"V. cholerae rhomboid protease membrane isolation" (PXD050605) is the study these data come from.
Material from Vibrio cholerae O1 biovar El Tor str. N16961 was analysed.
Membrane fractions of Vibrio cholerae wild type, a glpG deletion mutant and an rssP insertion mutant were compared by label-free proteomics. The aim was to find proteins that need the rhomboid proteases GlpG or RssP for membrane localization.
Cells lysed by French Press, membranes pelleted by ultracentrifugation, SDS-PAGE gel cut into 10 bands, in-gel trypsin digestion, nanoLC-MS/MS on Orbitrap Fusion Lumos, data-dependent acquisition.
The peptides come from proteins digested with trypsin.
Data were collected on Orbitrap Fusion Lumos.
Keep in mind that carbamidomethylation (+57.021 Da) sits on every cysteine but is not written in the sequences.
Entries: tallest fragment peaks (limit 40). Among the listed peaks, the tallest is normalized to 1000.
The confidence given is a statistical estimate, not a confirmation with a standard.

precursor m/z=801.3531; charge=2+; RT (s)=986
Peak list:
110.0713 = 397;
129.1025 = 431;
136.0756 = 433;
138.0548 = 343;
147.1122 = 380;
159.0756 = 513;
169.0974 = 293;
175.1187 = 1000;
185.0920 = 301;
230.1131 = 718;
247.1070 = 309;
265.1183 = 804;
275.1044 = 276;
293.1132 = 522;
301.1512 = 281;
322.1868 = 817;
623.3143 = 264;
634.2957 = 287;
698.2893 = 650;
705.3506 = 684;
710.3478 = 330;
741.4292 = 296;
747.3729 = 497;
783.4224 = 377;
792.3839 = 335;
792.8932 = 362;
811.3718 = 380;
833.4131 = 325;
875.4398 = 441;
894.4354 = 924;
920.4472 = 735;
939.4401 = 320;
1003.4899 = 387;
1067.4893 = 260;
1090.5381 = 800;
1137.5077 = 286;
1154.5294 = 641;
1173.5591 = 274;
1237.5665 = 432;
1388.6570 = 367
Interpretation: SAAAM[Oxidation]SQQLNM[Oxidation]DFR
Confidence in the match: 99%
PTMs: oxidation on M5 and oxidation on M11; Monoisotopic mass: 1600.6974 Da; Share of listed intensity explained: 43%; Bond coverage: 10 of 13; Protein: P-type Zn(2+) transporter (VC_1033, Q9KT72); Position in protein: 620-633; Species: Vibrio cholerae; Measured neutral mass: 1600.692 Da; Residues the ladder does not order: S1-A2, N10-D12
Marked peaks: 159.0756 [b2], 175.1187 [y1], 230.1131 [b3], 301.1512 [b4], 322.1868 [y2], 634.2957 [y5-CH4SO], 698.2893 [y5], 747.3729 [y6-CH4SO], 811.3718 [y6], 875.4398 [y7-CH4SO], 939.4401 [y7], 1003.4899 [y8-CH4SO], 1067.4893 [y8], 1137.5077 [y9-NH3], 1154.5294 [y9], 1237.5665 [y10-CH4SO]